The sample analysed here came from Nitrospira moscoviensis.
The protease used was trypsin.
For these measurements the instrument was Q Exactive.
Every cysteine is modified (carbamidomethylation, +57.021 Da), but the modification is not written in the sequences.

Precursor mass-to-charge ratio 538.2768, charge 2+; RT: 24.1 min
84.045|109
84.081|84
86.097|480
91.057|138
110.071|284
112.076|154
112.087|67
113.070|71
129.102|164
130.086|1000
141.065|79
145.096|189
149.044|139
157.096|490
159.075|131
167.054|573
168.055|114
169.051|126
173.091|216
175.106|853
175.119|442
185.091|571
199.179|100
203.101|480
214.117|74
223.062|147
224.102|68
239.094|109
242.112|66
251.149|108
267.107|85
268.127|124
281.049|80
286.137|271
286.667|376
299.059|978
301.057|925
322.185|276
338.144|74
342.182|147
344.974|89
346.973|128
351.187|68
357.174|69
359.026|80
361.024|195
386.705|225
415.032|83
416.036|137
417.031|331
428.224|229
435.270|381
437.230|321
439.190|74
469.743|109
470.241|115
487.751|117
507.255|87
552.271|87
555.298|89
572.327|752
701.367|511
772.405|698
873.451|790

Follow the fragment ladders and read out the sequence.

The neutral mass of the precursor (m/z 538.2768, 2+) is 1074.539 Da.

Start at 19.018 (water plus a proton) and follow the y series from the C-terminus:
y1 175.119: +156.101 = R
y2 322.185: +147.066 = F
y3 435.270: +113.085 = L/I
y4 572.327: +137.057 = H
y5 701.367: +129.040 = E
y6 772.405: +71.038 = A
y7 873.451: +101.046 = T
End of the y ladder to MH+: 202.10 = a gap consistent with A + M, or T + T

Partial sequence: [202.10 Da]TAEHLFR. L stands for leucine or isoleucine, which have the same mass.

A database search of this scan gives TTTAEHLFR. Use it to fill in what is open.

202.10: TT, 202.095 by calculation
The peptide's calculated mass is 1074.546 Da.

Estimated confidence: high, 99%
Annotation:
m/z 84.045: E-H2O immonium
m/z 86.097: L/I immonium
m/z 110.071: H immonium
m/z 112.087: R-NH3 immonium
m/z 145.096: internal TA-CO
m/z 173.091: internal TA
m/z 175.106: a2
m/z 175.119: y1
m/z 185.091: b2-H2O
m/z 203.101: b2
m/z 251.149: internal HL
m/z 267.107: internal EH
m/z 286.137: b3-H2O
m/z 286.667: y4^2
m/z 322.185: y2
m/z 338.144: internal AEH
m/z 342.182: y5-H2O^2
m/z 351.187: y5^2
m/z 357.174: b4-H2O
m/z 386.705: y6^2
m/z 428.224: y7-H2O^2
m/z 435.270: y3
m/z 437.230: y7^2
m/z 439.190: internal TAEH
m/z 487.751: y8^2
m/z 555.298: y4-NH3
m/z 572.327: y4
m/z 701.367: y5
m/z 772.405: y6
m/z 873.451: y7